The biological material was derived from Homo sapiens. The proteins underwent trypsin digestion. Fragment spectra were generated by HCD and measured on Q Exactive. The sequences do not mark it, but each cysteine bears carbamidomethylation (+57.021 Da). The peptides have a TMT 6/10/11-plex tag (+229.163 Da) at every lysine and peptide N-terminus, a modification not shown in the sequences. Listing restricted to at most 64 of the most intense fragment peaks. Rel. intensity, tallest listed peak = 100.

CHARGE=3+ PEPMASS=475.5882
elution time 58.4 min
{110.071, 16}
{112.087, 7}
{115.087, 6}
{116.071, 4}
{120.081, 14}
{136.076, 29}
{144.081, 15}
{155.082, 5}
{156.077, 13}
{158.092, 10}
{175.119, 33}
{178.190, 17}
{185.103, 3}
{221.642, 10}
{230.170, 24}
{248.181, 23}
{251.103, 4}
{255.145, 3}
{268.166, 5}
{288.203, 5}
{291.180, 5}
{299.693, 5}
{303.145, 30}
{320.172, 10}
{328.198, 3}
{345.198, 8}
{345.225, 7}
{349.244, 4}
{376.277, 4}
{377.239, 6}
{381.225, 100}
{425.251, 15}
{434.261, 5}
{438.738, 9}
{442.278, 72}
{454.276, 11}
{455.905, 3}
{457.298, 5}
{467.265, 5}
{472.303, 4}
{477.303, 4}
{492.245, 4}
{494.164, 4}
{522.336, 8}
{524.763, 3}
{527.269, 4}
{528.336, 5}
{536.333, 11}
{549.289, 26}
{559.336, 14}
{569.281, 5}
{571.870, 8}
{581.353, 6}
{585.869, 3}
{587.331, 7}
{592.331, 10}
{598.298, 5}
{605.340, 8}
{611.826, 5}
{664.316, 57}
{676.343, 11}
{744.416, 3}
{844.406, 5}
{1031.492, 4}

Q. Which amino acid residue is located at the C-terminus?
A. Arginine, i.e. R.

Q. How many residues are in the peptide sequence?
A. Residues: 10.

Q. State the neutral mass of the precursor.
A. Evaluating 3 × (m/z − 1.00728) gives 1423.743 Da.

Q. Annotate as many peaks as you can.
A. 175.119 (y1) | 288.203 (y2) | 345.225 (y3) | 442.278 (y4) | 221.642 (y4(2+)) | 299.693 (y5(2+)) | 381.225 (y6(2+)) | 438.738 (y7(2+)) | 524.763 (y9(2+)) | 377.239 (b1) | 434.261 (b2) | 549.289 (b3) | 664.316 (b4) | 492.245 (b6(2+)) | 569.281 (b8(2+)) | 158.092 (y1-17) | 328.198 (y3-17) | 425.251 (y4-17) | 581.353 (y5-17) | 291.180 (y5-17(2+)) | 744.416 (y6-17) | 1031.492 (y9-17) | 349.244 (a1) | 155.082 (int. PG) | 268.166 (int. PGL) | 320.172 (int. YR) | 112.087 (imm(R-17)) | 120.081 (imm(F)) | 136.076 (imm(Y)) | 230.170 (cleaved tag)

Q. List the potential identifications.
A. FGDDYRPGLR (0.99)

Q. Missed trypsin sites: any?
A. Missed sites: 0.

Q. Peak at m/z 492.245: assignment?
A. The peak at m/z 492.245 belongs to b6(2+), i.e. the first 6 residues (FGDDYR), charge 2+.

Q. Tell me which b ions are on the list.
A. b1, b2, b3, b4, b6 and b8.

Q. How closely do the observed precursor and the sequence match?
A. That is an error of +1.2 ppm, since the calculated m/z is 475.5876.